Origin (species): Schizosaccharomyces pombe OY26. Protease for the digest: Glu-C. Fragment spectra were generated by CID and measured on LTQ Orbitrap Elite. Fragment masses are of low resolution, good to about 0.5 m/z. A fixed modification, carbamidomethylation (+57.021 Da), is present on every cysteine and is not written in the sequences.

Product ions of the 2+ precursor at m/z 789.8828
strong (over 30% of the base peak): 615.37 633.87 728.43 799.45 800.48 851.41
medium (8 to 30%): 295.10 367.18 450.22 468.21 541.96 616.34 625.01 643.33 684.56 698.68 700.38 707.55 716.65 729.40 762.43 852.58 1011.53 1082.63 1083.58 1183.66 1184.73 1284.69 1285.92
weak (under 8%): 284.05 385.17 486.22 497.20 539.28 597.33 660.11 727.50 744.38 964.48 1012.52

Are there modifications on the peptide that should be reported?
No, there is none to report.

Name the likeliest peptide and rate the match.
#1 AGARAGMIAPDATTFE (99%)

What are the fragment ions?
b9 799.45
b8 728.43
y8 851.41
b14-18^2 633.87
b9 isotope 800.48
b7 615.37
b12 1082.63
b8 isotope 729.40
b13 1183.66
b14 1284.69
y8 isotope 852.58
b12^2 541.96
b11 1011.53
y2 295.10
b13 isotope 1184.73
b12 isotope 1083.58
y7-18 762.43
b15^2 716.65
b7 isotope 616.34
y4 497.20
b7-18 597.33
b11 isotope 1012.52
y9 964.48

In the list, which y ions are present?
y2, y4, y8 and y9.

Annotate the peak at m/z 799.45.
The identity of the m/z 799.45 peak is b9: the first 9 residues (AGARAGMIA), charge 1+.